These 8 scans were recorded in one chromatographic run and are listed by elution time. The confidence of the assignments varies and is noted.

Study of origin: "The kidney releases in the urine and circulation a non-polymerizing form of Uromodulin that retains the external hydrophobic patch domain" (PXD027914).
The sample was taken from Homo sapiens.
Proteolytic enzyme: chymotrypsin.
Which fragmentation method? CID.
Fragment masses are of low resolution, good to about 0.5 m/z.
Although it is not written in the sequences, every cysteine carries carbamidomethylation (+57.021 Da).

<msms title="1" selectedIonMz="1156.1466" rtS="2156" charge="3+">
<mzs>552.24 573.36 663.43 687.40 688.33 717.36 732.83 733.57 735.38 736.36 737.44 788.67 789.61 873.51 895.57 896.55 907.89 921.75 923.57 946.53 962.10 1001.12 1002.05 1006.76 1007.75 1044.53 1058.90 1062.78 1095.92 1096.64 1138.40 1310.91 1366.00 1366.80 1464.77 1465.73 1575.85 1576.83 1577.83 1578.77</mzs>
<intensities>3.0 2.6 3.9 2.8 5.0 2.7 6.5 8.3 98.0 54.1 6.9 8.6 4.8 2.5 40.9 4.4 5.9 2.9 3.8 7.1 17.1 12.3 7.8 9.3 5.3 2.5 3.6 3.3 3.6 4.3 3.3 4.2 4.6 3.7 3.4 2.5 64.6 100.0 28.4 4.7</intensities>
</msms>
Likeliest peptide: unknown

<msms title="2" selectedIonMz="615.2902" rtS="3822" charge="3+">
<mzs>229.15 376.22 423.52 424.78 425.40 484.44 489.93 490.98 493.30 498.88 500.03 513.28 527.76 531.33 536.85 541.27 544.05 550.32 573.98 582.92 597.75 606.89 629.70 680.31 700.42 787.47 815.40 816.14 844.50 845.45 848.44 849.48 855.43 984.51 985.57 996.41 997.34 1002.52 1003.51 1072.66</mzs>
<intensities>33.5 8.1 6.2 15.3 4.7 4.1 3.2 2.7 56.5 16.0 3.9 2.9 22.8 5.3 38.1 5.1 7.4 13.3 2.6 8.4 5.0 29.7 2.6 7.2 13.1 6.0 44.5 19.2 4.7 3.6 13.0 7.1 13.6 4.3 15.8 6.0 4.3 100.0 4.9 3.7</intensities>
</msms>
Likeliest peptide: ALHCDVDGQPAPQLHW
How sure: 0.90
Cleavages seen: 3 of 15
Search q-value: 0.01
Protein match: Immunoglobulin superfamily containing leucine-rich repeat protein (ISLR, O14498)
Position in protein: 254-269
Species: Homo sapiens
Fragment matches:
| m/z | ion |
|---|---|
| 680.31 | y_5 |
| 376.22 | y_6++ |
| 848.44 | y_7 |
| 424.78 | y_7++ |
| 996.41 | b_9 |
| 498.88 | b_9++ |
| 582.92 | b_11++ |
| 849.48 | y_7 iso1 |
| 997.34 | b_9 iso1 |

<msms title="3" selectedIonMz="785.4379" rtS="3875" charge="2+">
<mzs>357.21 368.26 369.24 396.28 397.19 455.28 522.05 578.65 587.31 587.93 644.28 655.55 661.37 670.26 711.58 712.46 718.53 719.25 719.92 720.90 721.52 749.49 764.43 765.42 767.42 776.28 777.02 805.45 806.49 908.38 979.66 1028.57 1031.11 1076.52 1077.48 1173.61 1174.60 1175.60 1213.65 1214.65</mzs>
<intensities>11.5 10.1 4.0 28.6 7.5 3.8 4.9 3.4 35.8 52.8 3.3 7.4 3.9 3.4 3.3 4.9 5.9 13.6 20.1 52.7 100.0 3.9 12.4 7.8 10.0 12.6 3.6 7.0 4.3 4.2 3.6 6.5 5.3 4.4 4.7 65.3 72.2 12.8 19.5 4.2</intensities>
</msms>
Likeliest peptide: VIIQAKDM(ox)IGQPGAL
How sure: 0.65
Could also be: anything else (prob. 0.35)
Fragment matches:
| m/z | ion |
|---|---|
| 357.21 | y_4 |
| 655.55 | y_7 |
| 1213.65 | b_11 |
| 719.92 | b_14++ |
| 776.28 | p-H2O++ |
| 1214.65 | b_11 iso1 |

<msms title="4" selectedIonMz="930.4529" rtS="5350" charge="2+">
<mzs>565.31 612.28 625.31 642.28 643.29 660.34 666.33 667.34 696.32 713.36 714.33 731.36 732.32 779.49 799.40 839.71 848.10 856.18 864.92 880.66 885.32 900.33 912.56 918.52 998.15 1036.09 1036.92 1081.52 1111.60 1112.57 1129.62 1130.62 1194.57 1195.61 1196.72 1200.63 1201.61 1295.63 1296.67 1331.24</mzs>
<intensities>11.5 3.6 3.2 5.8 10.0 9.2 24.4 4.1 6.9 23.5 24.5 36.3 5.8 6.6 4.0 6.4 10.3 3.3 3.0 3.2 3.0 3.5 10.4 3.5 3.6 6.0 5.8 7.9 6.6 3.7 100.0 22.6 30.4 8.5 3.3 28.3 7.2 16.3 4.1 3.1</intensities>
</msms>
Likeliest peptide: ATGCGNVAPGPVITPSNTF
How sure: 0.90
Cleavages seen: 6 of 18
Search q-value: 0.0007
Protein match: Cubilin (CUBN, O60494)
Position in protein: 2880-2898
Species: Homo sapiens
Fragment matches:
| m/z | ion |
|---|---|
| 565.31 | y_5 |
| 666.33 | y_6 |
| 779.49 | y_7 |
| 1129.62 | y_11 |
| 1200.63 | y_12 |
| 660.34 | b_7 |
| 731.36 | b_8 |
| 885.32 | b_10 |
| 1081.52 | b_12 |
| 1194.57 | b_13 |
| 1295.63 | b_14 |
| 1111.60 | y_11-H2O |
| 642.28 | b_7-H2O |
| 643.29 | b_7-NH3 |
| 713.36 | b_8-H2O |
| 714.33 | b_8-NH3 |
| 667.34 | y_6 iso1 |
| 732.32 | b_8 iso1 |
| 1130.62 | y_11 iso1 |
| 1195.61 | b_13 iso1 |
| 1201.61 | y_12 iso1 |
| 1296.67 | b_14 iso1 |

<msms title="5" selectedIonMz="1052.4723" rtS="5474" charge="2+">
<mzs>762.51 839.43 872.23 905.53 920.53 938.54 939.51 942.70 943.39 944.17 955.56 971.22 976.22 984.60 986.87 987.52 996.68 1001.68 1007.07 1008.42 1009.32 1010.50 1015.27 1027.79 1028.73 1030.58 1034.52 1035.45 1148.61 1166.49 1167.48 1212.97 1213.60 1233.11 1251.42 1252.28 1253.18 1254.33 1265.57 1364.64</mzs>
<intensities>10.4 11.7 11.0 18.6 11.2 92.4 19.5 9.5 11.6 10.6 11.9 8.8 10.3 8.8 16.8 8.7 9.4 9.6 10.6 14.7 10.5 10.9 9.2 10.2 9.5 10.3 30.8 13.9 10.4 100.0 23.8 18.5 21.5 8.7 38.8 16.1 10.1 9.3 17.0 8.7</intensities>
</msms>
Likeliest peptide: KFSDFDVVPSTSCSHDYL
How sure: 0.90
Cleavages seen: 3 of 17
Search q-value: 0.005
Protein match: Cubilin (CUBN, O60494)
Position in protein: 3079-3096
Species: Homo sapiens
Fragment matches:
| m/z | ion |
|---|---|
| 1166.49 | y_10 |
| 1265.57 | y_11 |
| 1364.64 | y_12 |
| 839.43 | b_7 |
| 938.54 | b_8 |
| 920.53 | b_8-H2O |
| 939.51 | b_8 iso1 |
| 1167.48 | y_10 iso1 |

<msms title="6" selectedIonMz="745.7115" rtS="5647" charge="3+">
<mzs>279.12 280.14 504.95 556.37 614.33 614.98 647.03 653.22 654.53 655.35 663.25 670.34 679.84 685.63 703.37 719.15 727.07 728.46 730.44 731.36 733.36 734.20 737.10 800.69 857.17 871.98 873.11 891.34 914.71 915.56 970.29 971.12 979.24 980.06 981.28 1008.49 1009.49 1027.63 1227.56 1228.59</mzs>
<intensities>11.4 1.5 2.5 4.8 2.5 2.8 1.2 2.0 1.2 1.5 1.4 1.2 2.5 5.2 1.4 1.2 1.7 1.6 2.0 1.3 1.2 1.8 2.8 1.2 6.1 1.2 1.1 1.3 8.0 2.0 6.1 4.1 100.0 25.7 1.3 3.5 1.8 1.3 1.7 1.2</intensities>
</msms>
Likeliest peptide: VIKVSDINDNEPKFLDEPY
How sure: 0.90
Cleavages seen: 5 of 18
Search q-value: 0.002
Protein match: Cadherin-19 (CDH19, Q9H159)
Position in protein: 135-153
Species: Homo sapiens
Fragment matches:
| m/z | ion |
|---|---|
| 279.12 | y_2 |
| 1008.49 | y_8 |
| 504.95 | y_8++ |
| 857.17 | b_15++ |
| 914.71 | b_16++ |
| 979.24 | b_17++ |
| 653.22 | b_17+++ |
| 685.63 | b_18+++ |
| 1009.49 | y_8 iso1 |

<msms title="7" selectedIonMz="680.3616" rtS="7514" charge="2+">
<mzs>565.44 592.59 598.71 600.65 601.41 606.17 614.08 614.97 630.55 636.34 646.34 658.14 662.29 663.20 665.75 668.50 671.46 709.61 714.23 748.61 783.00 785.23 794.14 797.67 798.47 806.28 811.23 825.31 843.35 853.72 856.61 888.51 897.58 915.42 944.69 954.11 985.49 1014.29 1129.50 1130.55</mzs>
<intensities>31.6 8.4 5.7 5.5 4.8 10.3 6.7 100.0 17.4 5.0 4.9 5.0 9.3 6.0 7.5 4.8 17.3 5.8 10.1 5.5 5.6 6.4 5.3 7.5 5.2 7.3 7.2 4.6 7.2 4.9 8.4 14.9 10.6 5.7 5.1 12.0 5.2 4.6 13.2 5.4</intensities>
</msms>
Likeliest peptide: QVFPELETNAVL
How sure: 0.99
Cleavages seen: 5 of 11
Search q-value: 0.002
Protein match: Exostosin-like 2 (EXTL2, Q9UBQ6)
Position in protein: 136-147
Species: Homo sapiens
Fragment matches:
| m/z | ion |
|---|---|
| 646.34 | y_6 |
| 888.51 | y_8 |
| 985.49 | y_9 |
| 714.23 | b_6 |
| 843.35 | b_7 |
| 1129.50 | b_10 |
| 825.31 | b_7-H2O |
| 671.46 | p-H2O++ |
| 1130.55 | b_10 iso1 |

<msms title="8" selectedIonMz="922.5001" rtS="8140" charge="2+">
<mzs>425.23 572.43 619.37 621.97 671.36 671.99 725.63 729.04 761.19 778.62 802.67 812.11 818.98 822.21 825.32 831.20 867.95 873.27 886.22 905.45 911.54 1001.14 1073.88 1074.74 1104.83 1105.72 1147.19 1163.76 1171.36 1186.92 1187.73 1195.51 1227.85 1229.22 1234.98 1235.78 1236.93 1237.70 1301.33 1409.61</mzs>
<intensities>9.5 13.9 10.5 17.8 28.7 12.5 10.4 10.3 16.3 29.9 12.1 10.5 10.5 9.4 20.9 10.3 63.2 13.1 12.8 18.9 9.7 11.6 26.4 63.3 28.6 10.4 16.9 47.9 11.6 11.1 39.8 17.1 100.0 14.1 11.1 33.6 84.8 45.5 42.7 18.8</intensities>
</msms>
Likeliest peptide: unidentified